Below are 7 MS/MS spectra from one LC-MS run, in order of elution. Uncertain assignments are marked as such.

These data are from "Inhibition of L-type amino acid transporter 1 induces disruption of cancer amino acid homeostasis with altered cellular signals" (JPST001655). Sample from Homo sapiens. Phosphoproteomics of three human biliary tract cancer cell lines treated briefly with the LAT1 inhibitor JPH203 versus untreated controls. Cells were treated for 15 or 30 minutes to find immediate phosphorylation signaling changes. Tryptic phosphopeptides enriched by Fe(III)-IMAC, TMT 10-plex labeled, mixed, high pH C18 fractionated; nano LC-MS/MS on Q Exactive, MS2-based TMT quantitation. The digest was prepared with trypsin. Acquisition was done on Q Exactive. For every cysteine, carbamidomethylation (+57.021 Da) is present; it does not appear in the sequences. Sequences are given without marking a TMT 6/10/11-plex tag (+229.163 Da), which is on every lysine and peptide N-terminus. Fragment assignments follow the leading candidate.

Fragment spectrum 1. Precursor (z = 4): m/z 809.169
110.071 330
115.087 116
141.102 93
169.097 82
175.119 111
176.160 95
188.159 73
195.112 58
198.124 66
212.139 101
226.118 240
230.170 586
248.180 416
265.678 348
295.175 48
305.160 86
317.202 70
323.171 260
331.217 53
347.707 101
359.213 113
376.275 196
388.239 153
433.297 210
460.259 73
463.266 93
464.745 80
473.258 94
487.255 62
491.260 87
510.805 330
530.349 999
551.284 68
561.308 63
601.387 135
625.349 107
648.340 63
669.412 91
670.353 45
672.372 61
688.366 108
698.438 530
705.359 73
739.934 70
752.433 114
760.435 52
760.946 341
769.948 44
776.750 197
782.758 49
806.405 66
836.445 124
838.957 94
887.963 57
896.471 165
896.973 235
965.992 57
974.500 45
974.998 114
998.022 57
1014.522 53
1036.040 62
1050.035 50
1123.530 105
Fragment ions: 376.28 -> y1+; 433.30 -> y2+; 530.35 -> y3+; 265.68 -> y3++; 601.39 -> y4+; 698.44 -> y5+; 510.81 -> y8++; 359.21 -> b1+; 460.26 -> b2+; 561.31 -> b3+; 648.34 -> b4+; 705.36 -> b5+; 806.41 -> b6+; 1123.53 -> b9+; 838.96 -> b12++; 331.22 -> a1+; 226.12 -> int APG; 323.17 -> int PPQ; 491.26 -> int PAPPQ; 230.17 -> intact tag
Potential peptides:
  ETTSGTSTEPVKNS(ph)SPAPPQPAPGK isolated at M+1 (very likely, 90%)

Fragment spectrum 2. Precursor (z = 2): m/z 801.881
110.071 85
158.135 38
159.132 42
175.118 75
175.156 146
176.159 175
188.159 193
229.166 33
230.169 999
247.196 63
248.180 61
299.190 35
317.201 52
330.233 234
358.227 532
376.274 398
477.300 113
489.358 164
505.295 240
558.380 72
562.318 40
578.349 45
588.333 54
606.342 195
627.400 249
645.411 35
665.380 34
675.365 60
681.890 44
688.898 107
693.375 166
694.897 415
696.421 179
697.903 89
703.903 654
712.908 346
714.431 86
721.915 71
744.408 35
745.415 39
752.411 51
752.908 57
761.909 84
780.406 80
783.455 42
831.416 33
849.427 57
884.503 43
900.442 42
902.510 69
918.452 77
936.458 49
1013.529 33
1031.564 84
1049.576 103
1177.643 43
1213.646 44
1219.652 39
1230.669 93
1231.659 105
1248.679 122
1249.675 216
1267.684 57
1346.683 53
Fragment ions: 376.27 -> y1+; 489.36 -> y2+; 358.23 -> b1+; 505.30 -> b2+; 606.34 -> b3+; 693.38 -> b4+; 780.41 -> b5+; 558.38 -> y3-H3PO4+; 588.33 -> b3-H2O+; 675.37 -> b4-H2O+; 849.43 -> b6-H3PO4+; 330.23 -> a1+; 477.30 -> a2+; 578.35 -> a3+; 665.38 -> a4+; 752.41 -> a5+; 230.17 -> intact tag
Potential peptides:
  QFTSSS(ph)S(ph)IK (toss-up, 55%)
  QFTSS(ph)SS(ph)IK (toss-up, 40%)
Positional isomers that this scan does not fully resolve.

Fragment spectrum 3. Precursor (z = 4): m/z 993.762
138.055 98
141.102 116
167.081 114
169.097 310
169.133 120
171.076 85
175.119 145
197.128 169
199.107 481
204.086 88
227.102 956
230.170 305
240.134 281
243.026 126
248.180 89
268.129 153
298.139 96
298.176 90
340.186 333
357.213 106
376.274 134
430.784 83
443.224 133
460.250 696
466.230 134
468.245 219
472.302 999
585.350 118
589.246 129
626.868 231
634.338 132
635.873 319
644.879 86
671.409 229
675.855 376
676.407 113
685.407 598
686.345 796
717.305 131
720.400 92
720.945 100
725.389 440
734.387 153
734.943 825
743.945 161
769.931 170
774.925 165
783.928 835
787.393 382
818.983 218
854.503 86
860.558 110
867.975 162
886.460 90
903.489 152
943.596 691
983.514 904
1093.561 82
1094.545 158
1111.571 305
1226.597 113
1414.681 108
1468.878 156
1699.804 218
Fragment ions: 175.12 -> y1+; 460.25 -> y4+; 686.35 -> y6+; 787.39 -> y7+; 886.46 -> y8+; 983.51 -> y9+; 1111.57 -> y10+; 1226.60 -> y11+; 1414.68 -> y13+; 1699.80 -> y16+; 860.56 -> b4+; 430.78 -> b4++; 634.34 -> b7++; 783.93 -> b10++; 867.98 -> b12++; 903.49 -> b13++; 443.22 -> y4-NH3+; 1093.56 -> y10-H2O+; 1094.55 -> y10-NH3+; 943.60 -> b5-H3PO4+; 472.30 -> b5-H3PO4++; 585.35 -> b7-H3PO4++; 635.87 -> b8-H3PO4++; 675.86 -> b8-H2O++; 685.41 -> b9-H3PO4++; 725.39 -> b9-H2O++; 1468.88 -> b10-H3PO4+; 734.94 -> b10-H3PO4++; 774.93 -> b10-H2O++; 818.98 -> b12-H3PO4++; 854.50 -> b13-H3PO4++; 141.10 -> int PA-CO; 169.10 -> int PA; 169.13 -> int VP-CO; 197.13 -> int VP; 199.11 -> int TP; 227.10 -> int PE; 240.13 -> int PAA; 298.14 -> int APE; 298.18 -> int PVT; 340.19 -> int PEL; 466.23 -> int PAAPE; 468.25 -> int PELQ; 589.25 -> int PSTSTD; 230.17 -> intact tag
Potential peptides:
  SSVKT(ph)PETVVPAAPELQPSTSTDQPVTPEPTSR (near certain, 98%)

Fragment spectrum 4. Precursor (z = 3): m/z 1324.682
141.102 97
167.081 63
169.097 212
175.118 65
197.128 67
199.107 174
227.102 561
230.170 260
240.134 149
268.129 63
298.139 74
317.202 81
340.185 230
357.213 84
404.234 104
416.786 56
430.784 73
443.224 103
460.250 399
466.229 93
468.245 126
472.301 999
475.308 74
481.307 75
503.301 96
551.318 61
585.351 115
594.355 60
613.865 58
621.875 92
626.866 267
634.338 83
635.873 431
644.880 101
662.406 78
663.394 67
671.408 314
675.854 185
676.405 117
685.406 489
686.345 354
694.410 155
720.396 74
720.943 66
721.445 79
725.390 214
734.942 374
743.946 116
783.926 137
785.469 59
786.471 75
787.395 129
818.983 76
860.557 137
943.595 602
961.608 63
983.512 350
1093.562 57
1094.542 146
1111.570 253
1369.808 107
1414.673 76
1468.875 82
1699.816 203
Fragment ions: 175.12 -> y1+; 460.25 -> y4+; 686.35 -> y6+; 787.40 -> y7+; 983.51 -> y9+; 1111.57 -> y10+; 1414.67 -> y13+; 1699.82 -> y16+; 317.20 -> b1+; 404.23 -> b2+; 503.30 -> b3+; 860.56 -> b4+; 430.78 -> b4++; 634.34 -> b7++; 783.93 -> b10++; 443.22 -> y4-NH3+; 1093.56 -> y10-H2O+; 1094.54 -> y10-NH3+; 943.60 -> b5-H3PO4+; 472.30 -> b5-H3PO4++; 585.35 -> b7-H3PO4++; 635.87 -> b8-H3PO4++; 675.85 -> b8-H2O++; 1369.81 -> b9-H3PO4+; 685.41 -> b9-H3PO4++; 725.39 -> b9-H2O++; 1468.88 -> b10-H3PO4+; 734.94 -> b10-H3PO4++; 818.98 -> b12-H3PO4++; 475.31 -> a3+; 141.10 -> int PA-CO; 169.10 -> int PA; 197.13 -> int VP; 199.11 -> int TP; 227.10 -> int PE; 240.13 -> int PAA; 298.14 -> int APE; 340.19 -> int PEL; 466.23 -> int PAAPE; 468.25 -> int PELQ; 230.17 -> intact tag
Potential peptides:
  SSVKT(ph)PETVVPAAPELQPSTSTDQPVTPEPTSR (likely, 80%)
  SSVKTPET(ph)VVPAAPELQPSTSTDQPVTPEPTSR (long shot, 20%)
Positional isomers that this scan does not fully resolve.

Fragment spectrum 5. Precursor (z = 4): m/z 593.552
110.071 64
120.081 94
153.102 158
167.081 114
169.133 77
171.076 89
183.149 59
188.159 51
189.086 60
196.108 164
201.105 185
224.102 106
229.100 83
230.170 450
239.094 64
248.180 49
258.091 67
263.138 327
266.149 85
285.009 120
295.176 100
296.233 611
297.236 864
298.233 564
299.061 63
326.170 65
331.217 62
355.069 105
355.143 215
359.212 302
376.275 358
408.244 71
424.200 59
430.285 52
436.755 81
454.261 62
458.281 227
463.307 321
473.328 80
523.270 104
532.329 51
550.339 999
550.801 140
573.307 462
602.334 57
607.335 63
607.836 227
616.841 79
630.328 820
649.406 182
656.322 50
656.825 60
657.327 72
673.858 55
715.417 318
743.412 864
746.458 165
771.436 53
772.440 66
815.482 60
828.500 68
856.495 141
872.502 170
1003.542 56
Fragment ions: 376.28 -> y1+; 463.31 -> y2+; 550.34 -> y3+; 649.41 -> y4+; 746.46 -> y5+; 359.21 -> b1+; 458.28 -> b2+; 573.31 -> b3+; 630.33 -> b4+; 743.41 -> b5+; 856.50 -> b6+; 532.33 -> y3-H2O+; 815.48 -> y6-H3PO4+; 408.24 -> y6-H3PO4++; 872.50 -> y7-H3PO4+; 436.76 -> y7-H3PO4++; 1003.54 -> y8-H3PO4+; 550.80 -> y9-H3PO4++; 331.22 -> a1+; 430.29 -> a2+; 602.33 -> a4+; 715.42 -> a5+; 828.50 -> a6+; 171.08 -> int TS-H2O; 189.09 -> int TS; 201.11 -> int PM-CO; 229.10 -> int PM; 230.17 -> intact tag
Potential peptides:
  EVDGLLTSEPMGS(ph)PVSSK (near certain, 99%)

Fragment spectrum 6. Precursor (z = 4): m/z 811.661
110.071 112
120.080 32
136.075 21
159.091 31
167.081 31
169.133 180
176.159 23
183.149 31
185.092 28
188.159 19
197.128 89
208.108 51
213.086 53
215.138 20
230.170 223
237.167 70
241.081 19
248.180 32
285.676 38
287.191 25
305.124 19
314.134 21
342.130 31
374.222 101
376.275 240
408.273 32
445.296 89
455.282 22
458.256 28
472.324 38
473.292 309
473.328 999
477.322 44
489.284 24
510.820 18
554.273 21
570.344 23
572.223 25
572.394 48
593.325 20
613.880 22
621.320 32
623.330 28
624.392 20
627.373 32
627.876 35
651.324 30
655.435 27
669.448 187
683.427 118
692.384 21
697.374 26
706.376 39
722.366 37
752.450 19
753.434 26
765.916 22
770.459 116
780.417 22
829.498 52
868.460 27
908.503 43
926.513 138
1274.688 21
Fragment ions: 376.28 -> y1+; 473.33 -> y2+; 237.17 -> y2++; 572.39 -> y3+; 669.45 -> y4+; 287.19 -> b1+; 374.22 -> b2+; 473.29 -> b3+; 570.34 -> b4+; 683.43 -> b5+; 770.46 -> b6+; 455.28 -> b3-H2O+; 752.45 -> b6-H2O+; 926.51 -> b8-H3PO4+; 445.30 -> a3+; 655.44 -> a5+; 167.08 -> int SP-H2O; 169.13 -> int VP-CO; 185.09 -> int SP; 197.13 -> int VP; 213.09 -> int PD; 215.14 -> int IT; 342.13 -> int PDE; 554.27 -> int PATHF; 651.32 -> int PPATHF; 110.07 -> immonium H; 120.08 -> immonium F; 230.17 -> intact tag
Potential peptides:
  GSVPLSS(ph)SPPATHFPDETEITNPVPK isolated at M+1 (very likely, 90%)

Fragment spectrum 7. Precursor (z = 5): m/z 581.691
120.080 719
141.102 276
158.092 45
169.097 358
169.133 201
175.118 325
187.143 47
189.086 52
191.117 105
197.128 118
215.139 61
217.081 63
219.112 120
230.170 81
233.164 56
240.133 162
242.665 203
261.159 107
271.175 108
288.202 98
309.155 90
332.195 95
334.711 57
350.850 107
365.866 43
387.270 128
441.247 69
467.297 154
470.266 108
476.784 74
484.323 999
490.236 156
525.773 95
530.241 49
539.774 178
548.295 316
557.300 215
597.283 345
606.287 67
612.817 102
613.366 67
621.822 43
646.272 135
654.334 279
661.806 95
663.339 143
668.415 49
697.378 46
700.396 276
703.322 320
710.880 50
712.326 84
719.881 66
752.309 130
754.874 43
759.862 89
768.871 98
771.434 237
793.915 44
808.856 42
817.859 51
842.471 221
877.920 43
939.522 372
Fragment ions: 175.12 -> y1+; 288.20 -> y2+; 387.27 -> y3+; 484.32 -> y4+; 242.67 -> y4++; 613.37 -> y5+; 700.40 -> y6+; 771.43 -> y7+; 842.47 -> y8+; 939.52 -> y9+; 470.27 -> y9++; 646.27 -> b9++; 817.86 -> b12++; 158.09 -> y1-NH3+; 271.18 -> y2-NH3+; 467.30 -> y4-NH3+; 668.42 -> b4-H3PO4+; 334.71 -> b4-H3PO4++; 490.24 -> b7-H3PO4++; 539.77 -> b8-H3PO4++; 597.28 -> b9-H3PO4++; 661.81 -> b10-H3PO4++; 712.33 -> b11-H3PO4++; 752.31 -> b11-H2O++; 768.87 -> b12-H3PO4++; 808.86 -> b12-H2O++; 877.92 -> b14-H3PO4++; 141.10 -> int PA-CO; 169.10 -> int PA; 169.13 -> int PV-CO; 187.14 -> int TL-CO; 189.09 -> int SE-CO; 191.12 -> int FA-CO; 197.13 -> int PV; 215.14 -> int TL; 217.08 -> int SE; 219.11 -> int FA; 233.16 -> int LF-CO; 240.13 -> int PAA; 261.16 -> int LF; 332.20 -> int LFA; 120.08 -> immonium F; 230.17 -> intact tag
Potential peptides:
  RRGS(ph)SGS(ph)VDETLFALPAASEPVIR (toss-up, 50%)
  RRGS(ph)S(ph)GSVDETLFALPAASEPVIR (toss-up, 45%)
Positional isomers that this scan does not fully resolve.